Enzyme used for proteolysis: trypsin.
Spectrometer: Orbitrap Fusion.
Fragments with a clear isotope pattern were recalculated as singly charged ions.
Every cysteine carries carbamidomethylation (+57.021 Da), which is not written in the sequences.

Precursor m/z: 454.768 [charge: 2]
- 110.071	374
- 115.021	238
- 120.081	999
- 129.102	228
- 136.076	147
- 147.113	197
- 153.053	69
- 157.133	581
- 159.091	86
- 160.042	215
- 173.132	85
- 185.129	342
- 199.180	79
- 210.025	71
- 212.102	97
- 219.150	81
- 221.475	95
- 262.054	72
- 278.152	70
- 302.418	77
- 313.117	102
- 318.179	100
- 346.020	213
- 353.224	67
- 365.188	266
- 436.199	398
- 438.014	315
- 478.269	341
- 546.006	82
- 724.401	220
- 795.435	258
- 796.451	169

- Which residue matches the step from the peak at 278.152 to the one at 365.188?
  The residue matching the gap of 87.036 is serine (S), residue mass 87.032.

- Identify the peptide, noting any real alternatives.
  IAFVLSMK, 0.99

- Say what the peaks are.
  120.081 imm(F)
129.102 y(1)-H2O
147.113 y(1)
157.133 a(2)
185.129 b(2)
278.152 y(2)
318.179 AFV internal
365.188 y(3)
478.269 y(4)
724.401 y(6)
795.435 y(7)

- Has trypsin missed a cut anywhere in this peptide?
  No.

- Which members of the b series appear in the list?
  b2.